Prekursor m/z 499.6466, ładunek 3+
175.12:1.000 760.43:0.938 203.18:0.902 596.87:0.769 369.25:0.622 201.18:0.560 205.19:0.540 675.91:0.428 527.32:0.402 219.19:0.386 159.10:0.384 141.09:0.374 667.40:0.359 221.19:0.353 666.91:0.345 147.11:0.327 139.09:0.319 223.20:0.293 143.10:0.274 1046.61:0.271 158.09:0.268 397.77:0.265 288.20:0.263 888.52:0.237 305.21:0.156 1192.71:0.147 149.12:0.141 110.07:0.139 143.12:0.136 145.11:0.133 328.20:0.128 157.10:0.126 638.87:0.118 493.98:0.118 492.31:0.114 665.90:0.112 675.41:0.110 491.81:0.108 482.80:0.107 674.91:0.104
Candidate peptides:
1. [iTRAQ8plex]-K[iTRAQ8plex]GSTAVGIR (prob. 98%)
Mods: an iTRAQ 8-plex tag on the N-terminus and an iTRAQ 8-plex tag on K1 | Chemical formula: C51[13C]14H117N19[15N]2O18 | Monoisotopic mass: 1495.9296 Da | Backbone bonds with an ion: 6 of 8 | Neutral mass: 1495.918 Da | Residues whose order the peaks leave open: S3-T4, V6-G7
Fragment annotation: 175.12 = y1; 288.20 = y2; 760.43 = y8; 369.25 = b1++; 397.77 = b2++; 491.81 = b4++; 527.32 = b5++; 158.09 = y1-NH3; 328.20 = y3-NH3; 482.80 = b4-H2O++; 1192.71 = b7-NH3; 596.87 = b7-NH3++; 493.98 = p-NH3+++; 492.31 = b4++ isotope

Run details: Proteins were subjected to digestion with trypsin. Spectra from Q Exactive.